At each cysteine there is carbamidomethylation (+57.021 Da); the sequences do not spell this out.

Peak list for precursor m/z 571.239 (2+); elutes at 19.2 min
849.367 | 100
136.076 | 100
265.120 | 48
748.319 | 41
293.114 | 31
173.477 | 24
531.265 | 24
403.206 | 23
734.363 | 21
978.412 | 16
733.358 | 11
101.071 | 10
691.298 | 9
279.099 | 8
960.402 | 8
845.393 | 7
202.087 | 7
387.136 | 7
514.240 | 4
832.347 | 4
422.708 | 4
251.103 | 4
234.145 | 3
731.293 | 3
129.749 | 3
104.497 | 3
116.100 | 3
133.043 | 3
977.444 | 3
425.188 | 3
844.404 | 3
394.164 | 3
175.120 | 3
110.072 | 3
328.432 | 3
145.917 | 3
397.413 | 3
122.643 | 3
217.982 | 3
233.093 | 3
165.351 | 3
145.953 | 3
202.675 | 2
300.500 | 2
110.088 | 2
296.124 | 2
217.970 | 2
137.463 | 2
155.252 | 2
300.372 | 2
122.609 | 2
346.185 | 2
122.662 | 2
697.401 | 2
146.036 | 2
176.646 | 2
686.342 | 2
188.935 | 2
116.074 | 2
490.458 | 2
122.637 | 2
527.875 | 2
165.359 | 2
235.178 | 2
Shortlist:
- YETGCQGGNR - 99%
Mods: only the fixed ones
Chemical formula: C44H68N16O18S
Protein match: Adenylylsulphate reductase, beta subunit (aprB, Q72DT3)
Protein positions: 158-167
Organism: Nitratidesulfovibrio vulgaris
Termini: one end was not made by the enzyme
Order taken from the database: G8-N9
Peak assignments:
175.120: y1 +R
346.185: y3 +GN
403.206: y4 +G
531.265: y5 +Q
691.298: y6 +C
748.319: y7 +G
849.367: y8 +T
425.188: y8^2
978.412: y9 +E
293.114: b2 +YE
394.164: b3 +T
514.240: y5-17
731.293: y7-17
832.347: y8-17
960.402: y9-18
265.120: a2
101.071: imm(Q)
133.043: imm(C(cam))
136.076: imm(Y)

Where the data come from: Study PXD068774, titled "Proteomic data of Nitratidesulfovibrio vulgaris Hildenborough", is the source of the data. This sample is of Nitratidesulfovibrio vulgaris str. Hildenborough origin. Conditions of this sample: strain: Hildenborough DSM 644; material: whole cell pellet; treatment: no sulfamethoxazole; dose: 0 µM; medium: hydrogen, acetate, sulfate; time: day 31, late stationary phase; extract: tryptic digest of crude extract. The peptides come from proteins digested with trypsin. Fragmentation was carried out by HCD, with Orbitrap Fusion as the instrument.